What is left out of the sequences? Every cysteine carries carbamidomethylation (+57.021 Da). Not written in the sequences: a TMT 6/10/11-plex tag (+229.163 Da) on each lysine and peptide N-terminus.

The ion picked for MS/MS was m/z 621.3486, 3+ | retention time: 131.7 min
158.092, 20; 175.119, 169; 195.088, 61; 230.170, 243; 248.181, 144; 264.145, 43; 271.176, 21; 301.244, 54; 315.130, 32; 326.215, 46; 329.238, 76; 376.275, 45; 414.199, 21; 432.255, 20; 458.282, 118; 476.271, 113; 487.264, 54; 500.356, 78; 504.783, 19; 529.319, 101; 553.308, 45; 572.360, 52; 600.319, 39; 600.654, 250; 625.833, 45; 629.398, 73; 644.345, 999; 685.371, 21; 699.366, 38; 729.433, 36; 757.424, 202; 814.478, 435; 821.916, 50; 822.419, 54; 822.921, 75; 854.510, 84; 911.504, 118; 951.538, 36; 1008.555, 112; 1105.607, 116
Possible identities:
1. VEADIPGHGQEVLIR 0.99
Elemental formula: C79[13C]4H137N22[15N]O25
Precursor error: -1.1 ppm
Matched intensity: 76%
Bond coverage: 11 of 14
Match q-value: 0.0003
Observed mass: 1861.024 Da
Residues the ladder does not order: G9-Q10, V12-I14
Identified fragments: {"158.092": "y1-NH3", "175.119": "y1", "195.088": "int(GH)", "230.170": "intact tag", "271.176": "y2-NH3", "301.244": "a1", "315.130": "int(GQE)", "329.238": "b1", "414.199": "int(GQEV)", "458.282": "b2", "476.271": "y8++", "500.356": "y4", "504.783": "y9++", "529.319": "b3", "553.308": "y10++", "629.398": "y5", "644.345": "b4", "729.433": "a5", "757.424": "b5", "814.478": "y7", "911.504": "b7", "951.538": "y8", "1008.555": "y9", "1105.607": "y10"}

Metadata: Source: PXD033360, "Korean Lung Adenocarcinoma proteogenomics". The specimen is from Homo sapiens. The sample: material: lung tissue; clinical group: never-smoker lung adenocarcinoma without EGFR or ALK alteration; extract: tryptic peptides, high-pH reversed-phase fraction, global proteome; fraction: 22. The protease here was trypsin. The mass spectrometer used was Q Exactive, with HCD as the fragmentation method.